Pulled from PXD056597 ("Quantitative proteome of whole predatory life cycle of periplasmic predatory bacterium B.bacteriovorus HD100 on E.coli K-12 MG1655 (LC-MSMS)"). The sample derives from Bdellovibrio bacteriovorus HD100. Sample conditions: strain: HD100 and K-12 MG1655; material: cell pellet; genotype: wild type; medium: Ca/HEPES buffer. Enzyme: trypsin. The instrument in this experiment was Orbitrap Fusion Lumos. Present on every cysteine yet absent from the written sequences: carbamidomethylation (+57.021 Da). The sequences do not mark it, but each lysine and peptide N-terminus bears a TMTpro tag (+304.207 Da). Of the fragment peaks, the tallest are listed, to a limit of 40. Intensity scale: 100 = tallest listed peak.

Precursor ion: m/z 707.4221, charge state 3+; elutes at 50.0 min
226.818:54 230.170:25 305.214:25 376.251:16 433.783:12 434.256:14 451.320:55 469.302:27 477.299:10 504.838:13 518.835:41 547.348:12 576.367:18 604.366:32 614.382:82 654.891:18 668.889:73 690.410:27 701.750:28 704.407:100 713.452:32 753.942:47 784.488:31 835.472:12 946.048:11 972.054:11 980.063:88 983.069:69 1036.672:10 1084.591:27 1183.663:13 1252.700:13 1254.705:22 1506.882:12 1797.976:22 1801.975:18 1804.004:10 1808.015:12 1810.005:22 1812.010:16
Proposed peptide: EKAVGNEAVYK
Match probability: 0.99
Competing matches: n/a
Modified residues: only the fixed ones; Chemical formula: C77[13C]21H161N17[15N]6O27; Theoretical neutral mass: 2119.2459 Da; Error: -0.7 ppm; Explained intensity: 60%; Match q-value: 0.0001; Order taken from the database: none
Fragment assignments:
226.818 54 ?
230.170 25 ?
305.214 25 whole tag
376.251 16 ?
433.783 12 b2²⁺
434.256 14 b1
451.320 55 y1
469.302 27 b3²⁺
477.299 10 ?
504.838 13 ?
518.835 41 b4²⁺
547.348 12 b5²⁺
576.367 18 ?
604.366 32 b6²⁺
614.382 82 y2
654.891 18 ?
668.889 73 b7²⁺
690.410 27 ?
701.750 28 p-NH3³⁺
704.407 100 b8²⁺
713.452 32 y3
753.942 47 b9²⁺
784.488 31 y4
835.472 12 b10²⁺
946.048 11 ?
972.054 11 ?
980.063 88 ?
983.069 69 ?
1036.672 10 b4
1084.591 27 y7
1183.663 13 y8
1252.700 13 ?
1254.705 22 y9
1506.882 12 b9
1797.976 22 ?
1801.975 18 ?
1804.004 10 ?
1808.015 12 ?
1810.005 22 ?
1812.010 16 ?